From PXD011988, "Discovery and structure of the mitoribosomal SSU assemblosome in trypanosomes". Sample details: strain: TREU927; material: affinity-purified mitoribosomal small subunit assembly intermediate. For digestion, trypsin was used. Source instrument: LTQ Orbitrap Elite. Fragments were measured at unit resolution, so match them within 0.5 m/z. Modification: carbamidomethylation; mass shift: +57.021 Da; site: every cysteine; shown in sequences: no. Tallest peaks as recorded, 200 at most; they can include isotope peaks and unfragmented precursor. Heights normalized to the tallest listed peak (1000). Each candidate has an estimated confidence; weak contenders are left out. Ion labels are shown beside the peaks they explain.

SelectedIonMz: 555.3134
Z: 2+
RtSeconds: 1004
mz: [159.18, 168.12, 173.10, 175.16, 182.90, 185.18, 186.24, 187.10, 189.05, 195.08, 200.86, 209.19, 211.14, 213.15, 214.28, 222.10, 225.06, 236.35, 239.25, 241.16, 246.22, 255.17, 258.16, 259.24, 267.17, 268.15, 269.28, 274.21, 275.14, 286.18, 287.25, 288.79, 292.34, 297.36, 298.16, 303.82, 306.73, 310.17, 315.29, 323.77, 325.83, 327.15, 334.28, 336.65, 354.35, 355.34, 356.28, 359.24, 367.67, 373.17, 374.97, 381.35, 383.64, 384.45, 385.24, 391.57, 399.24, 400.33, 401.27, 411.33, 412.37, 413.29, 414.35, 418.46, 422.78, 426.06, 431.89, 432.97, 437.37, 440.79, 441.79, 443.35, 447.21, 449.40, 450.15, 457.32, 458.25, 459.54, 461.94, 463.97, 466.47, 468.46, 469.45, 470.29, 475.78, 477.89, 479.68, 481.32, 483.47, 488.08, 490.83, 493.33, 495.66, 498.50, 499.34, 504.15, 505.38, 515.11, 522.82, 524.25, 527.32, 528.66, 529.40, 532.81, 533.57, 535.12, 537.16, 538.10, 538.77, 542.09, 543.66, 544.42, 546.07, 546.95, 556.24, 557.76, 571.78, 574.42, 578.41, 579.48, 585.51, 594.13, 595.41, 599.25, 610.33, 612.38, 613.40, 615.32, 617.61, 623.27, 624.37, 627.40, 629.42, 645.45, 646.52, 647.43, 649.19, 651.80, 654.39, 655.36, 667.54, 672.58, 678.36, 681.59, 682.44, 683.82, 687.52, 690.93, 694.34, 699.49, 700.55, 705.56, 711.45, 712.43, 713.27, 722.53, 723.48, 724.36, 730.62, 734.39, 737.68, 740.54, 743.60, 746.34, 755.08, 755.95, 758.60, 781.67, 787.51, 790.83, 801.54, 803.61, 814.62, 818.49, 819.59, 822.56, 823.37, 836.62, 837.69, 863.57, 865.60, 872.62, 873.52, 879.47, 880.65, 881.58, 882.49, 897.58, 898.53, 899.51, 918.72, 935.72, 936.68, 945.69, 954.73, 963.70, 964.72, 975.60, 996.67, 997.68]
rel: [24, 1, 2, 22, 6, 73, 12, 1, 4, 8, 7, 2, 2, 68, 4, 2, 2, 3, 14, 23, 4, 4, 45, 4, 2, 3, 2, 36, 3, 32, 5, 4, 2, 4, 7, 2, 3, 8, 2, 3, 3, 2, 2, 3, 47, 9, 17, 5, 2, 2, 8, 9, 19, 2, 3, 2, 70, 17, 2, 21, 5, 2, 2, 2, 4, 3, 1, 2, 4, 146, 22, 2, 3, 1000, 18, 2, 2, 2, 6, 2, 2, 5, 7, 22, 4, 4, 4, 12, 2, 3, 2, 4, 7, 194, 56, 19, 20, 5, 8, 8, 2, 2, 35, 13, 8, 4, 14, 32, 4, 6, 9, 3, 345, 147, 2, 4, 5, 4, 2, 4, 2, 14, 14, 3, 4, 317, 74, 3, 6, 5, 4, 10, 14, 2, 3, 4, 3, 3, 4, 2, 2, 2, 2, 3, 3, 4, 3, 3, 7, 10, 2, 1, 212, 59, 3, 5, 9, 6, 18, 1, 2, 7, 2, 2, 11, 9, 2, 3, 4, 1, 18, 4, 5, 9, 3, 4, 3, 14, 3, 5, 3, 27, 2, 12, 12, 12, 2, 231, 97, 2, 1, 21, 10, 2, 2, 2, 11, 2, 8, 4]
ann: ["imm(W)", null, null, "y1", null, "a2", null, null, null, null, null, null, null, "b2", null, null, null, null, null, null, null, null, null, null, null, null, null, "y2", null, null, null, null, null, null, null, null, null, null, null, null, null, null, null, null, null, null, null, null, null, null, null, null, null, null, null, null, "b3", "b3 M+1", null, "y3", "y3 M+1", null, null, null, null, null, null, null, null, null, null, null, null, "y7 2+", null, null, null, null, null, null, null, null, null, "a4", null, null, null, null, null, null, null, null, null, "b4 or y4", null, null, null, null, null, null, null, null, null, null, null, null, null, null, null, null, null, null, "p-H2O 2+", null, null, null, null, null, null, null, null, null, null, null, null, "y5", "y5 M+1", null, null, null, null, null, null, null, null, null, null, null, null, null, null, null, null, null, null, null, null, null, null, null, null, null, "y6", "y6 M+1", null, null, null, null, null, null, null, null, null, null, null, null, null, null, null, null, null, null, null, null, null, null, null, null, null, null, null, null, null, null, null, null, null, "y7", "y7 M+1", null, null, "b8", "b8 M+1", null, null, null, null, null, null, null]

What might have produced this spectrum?
1) LVWVNSHVR (prob. 99%)